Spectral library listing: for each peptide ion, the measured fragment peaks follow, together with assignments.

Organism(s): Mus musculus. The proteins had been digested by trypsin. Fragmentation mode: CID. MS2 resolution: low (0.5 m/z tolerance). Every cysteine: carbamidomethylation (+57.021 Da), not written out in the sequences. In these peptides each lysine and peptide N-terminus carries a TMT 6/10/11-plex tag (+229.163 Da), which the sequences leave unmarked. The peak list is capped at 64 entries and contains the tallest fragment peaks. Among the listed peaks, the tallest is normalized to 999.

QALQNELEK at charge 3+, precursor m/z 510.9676
243.1 18
244.1 47
302.7 15
309.7 110 y(3)^2
335.8 19
357.1 43
358.1 15
359.7 20
372.1 17
374.3 30 y(4)^2
375.5 33
376.2 375 y(1)
377.1 33 y(1) isotope
384.4 15
392.8 69 b(5)^2
422.0 13
429.0 17
431.2 59 y(5)^2
442.1 20
443.2 43
448.7 42
456.7 56
457.3 963 b(6)^2
463.3 29
464.2 62
465.7 17
469.2 14
470.7 22
474.0 23
475.3 76
477.9 19
479.9 24
484.7 62
486.1 16
487.2 30 y(2)-H2O
488.4 22
489.5 46
490.2 23
491.2 103
493.5 25
495.0 43
496.3 38
499.3 122
500.9 19
501.8 48
505.1 999
506.2 99
529.2 105
542.3 73 b(3)
569.6 98 b(8)-H2O^2 or b(8)-NH3^2
577.3 16
578.3 471 b(8)^2
600.2 17
605.0 16
618.3 209 y(3)
654.5 14
662.2 40
670.1 157 b(4)
671.2 27 b(4) isotope
678.1 13
784.2 20 b(5)
913.3 161 b(6)
914.3 44 b(6) isotope
926.1 14
Est. probability: 99%

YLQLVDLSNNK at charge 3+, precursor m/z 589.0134
230.1 17
302.8 18
346.3 34
374.4 27
376.3 117 y(1)
377.2 26 y(1) isotope
394.2 22
402.6 26 y(5)^2
423.9 105 b(5)^2
451.9 48
460.2 32 y(6)^2
473.1 21
481.4 78 b(6)^2
490.3 127 y(2)
491.2 29 y(2) isotope
531.7 35
537.9 380 b(7)^2
539.0 22
544.2 19
545.2 43
546.3 27
551.2 27
554.0 16
561.1 28
562.8 22
567.5 25
568.3 17
571.2 56
572.3 83 b(8)-H2O^2
574.1 54
575.3 17
576.5 17
577.6 308
578.8 25
580.2 58
581.4 341 b(8)^2
583.3 999 parent-H2O^3
604.2 133 y(3)
605.4 30 y(3) isotope
629.5 52
634.1 26
635.4 21
657.2 16
674.2 60 y(4)-NH3
675.1 42
685.2 22
686.9 18
691.3 106 y(4)
692.4 22 y(4) isotope
695.0 50
695.8 110 b(10)^2
698.0 20
703.9 23
747.3 34 b(4)
748.3 20 b(4) isotope
823.7 18
826.6 19
846.3 48 b(5)
847.3 31 b(5) isotope
919.2 26
961.4 82 b(6)
962.4 41 b(6) isotope
1074.4 19
1075.3 17
Est. probability: 99%

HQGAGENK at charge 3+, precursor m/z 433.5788
187.5 51
193.4 25
216.6 18
229.2 18
230.6 97
246.1 46
248.6 92 b(2)^2
268.4 31
277.1 501 b(3)^2
293.0 40
298.6 137
301.7 66
303.9 27
310.5 23
312.6 648 b(4)^2
321.3 20
330.3 114
332.3 38
339.1 72
340.3 19
341.0 325 b(5)^2
365.6 31
367.5 370
374.6 55
376.6 287 y(1)
385.5 26
391.4 159
394.2 22
396.8 72
398.7 19
403.0 40 y(6)^2
404.6 36
405.5 999 b(6)^2
416.0 23
418.7 22
422.1 283
427.8 466 parent-H2O^3
449.2 88
453.5 43
454.5 18
458.0 173 y(7)-H2O^2
462.2 273 b(7)^2
462.9 218
466.9 207 y(7)^2
471.2 31
473.2 58
489.5 47
490.4 772 y(2)
495.2 67 b(2)
552.2 79 b(3)
571.9 31
601.2 18
602.2 28
619.4 131 y(3)
623.2 148 b(4)
624.2 23 b(4) isotope
658.1 33
659.2 78
676.2 323 y(4)
677.3 53 y(4) isotope
680.2 64
747.3 31
804.2 19
809.2 39
Est. probability: 99%